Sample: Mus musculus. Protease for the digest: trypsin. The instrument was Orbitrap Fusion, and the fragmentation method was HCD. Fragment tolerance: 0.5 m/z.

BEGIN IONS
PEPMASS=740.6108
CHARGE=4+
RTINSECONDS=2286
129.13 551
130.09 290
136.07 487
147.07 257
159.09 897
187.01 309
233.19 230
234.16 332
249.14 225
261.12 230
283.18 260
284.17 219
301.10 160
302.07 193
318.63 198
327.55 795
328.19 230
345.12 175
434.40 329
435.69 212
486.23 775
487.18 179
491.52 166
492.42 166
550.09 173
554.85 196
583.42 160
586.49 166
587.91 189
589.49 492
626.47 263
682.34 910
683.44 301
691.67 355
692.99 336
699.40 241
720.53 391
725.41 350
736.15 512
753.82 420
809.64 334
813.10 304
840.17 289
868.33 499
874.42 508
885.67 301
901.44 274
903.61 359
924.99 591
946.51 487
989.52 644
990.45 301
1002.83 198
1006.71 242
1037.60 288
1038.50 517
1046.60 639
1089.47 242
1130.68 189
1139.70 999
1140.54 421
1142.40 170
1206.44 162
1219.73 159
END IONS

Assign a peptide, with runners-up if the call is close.
1) NTRNPVWNETLQYHGITEEDMQRK [99%]

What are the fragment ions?
129.13 = y1-18, 136.07 = immonium Y, 147.07 = y1, 159.09 = immonium W, 486.23 = b4, 487.18 = b4 iso1, 583.42 = b5 or y14^3+, 682.34 = b6, 683.44 = b6 iso1, 736.15 = p-18^4+, 753.82 = y12^2+, 868.33 = b7, 874.42 = y14^2+, 924.99 = y15^2+, 989.52 = y16^2+, 1037.60 = y17-18^2+, 1046.60 = y17^2+, 1130.68 = y18-18^2+, 1139.70 = y18^2+, 1142.40 = b19^2+, 1206.44 = y10

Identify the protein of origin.
Rabphilin-3A (Rph3a, P47708), residues 440 to 463.

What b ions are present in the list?
b4, b6, b7 and b19.

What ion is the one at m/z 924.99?
Assignment for m/z 924.99: y15^2+, i.e. the last 15 residues (TLQYHGITEEDMQRK), charge 2+.